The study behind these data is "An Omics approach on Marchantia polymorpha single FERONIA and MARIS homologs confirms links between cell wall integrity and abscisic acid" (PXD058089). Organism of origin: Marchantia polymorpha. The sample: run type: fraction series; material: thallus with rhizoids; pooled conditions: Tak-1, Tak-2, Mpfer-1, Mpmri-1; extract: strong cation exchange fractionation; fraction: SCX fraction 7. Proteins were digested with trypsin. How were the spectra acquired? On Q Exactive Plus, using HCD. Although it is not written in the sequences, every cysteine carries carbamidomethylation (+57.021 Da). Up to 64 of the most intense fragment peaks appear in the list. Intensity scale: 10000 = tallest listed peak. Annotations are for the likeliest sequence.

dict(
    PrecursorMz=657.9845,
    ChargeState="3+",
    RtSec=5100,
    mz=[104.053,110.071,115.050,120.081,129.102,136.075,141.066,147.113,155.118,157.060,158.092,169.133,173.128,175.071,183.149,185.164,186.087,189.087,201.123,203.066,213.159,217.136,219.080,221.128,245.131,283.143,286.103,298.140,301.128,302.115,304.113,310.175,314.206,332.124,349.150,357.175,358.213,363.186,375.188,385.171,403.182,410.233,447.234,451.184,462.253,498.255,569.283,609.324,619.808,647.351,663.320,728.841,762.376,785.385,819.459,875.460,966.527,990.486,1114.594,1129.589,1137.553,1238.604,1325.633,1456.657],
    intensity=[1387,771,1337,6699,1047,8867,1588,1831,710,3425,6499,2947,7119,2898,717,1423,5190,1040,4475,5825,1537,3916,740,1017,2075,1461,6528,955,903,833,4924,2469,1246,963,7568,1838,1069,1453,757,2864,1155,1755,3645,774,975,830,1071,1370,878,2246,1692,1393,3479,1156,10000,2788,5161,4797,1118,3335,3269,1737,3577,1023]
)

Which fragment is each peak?
y1 +K = 147.113, y2 +Y = 310.175, y3 +H = 447.234, y5 +SI = 647.351, y6 +D = 762.376, y7 +L = 875.460, y8 +D = 990.486, y9 +F = 1137.553, y9(2+) = 569.283, y10 +T = 1238.604, y10(2+) = 619.808, y11 +S = 1325.633, y11(2+) = 663.320, y12(2+) +M = 728.841, y13(2+) +L = 785.385, b2 +SD = 203.066, b3 +T = 304.113, b4 +V = 403.182, y1-H2O = 129.102, b3-H2O = 286.103, b4-H2O = 385.171, b5-H2O = 498.255, a2 = 175.071, a4 = 375.188, int. TV-CO = 173.128, int. VL-CO = 185.164, int. ST = 189.087, int. TV = 201.123, int. VL = 213.159, int. LM-CO = 217.136, int. MS = 219.080, int. LM = 245.131, int. HY = 301.128, int. TVL = 314.206, int. STFD = 451.184, Imm-M = 104.053, Imm-H = 110.071, Imm-F = 120.081, Imm-Y = 136.075

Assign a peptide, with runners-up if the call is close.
{"SDTVLMSTFDLDSIHYK": 0.99}
Another precursor seems to contribute: NAYFPLFVSEK/2 at m/z 657.84, with b2 = 186.087, b3 = 349.150, y3 = 363.186, y4 = 462.253, y5 = 609.324, y7 = 819.459, y8 = 966.527, y9 = 1129.589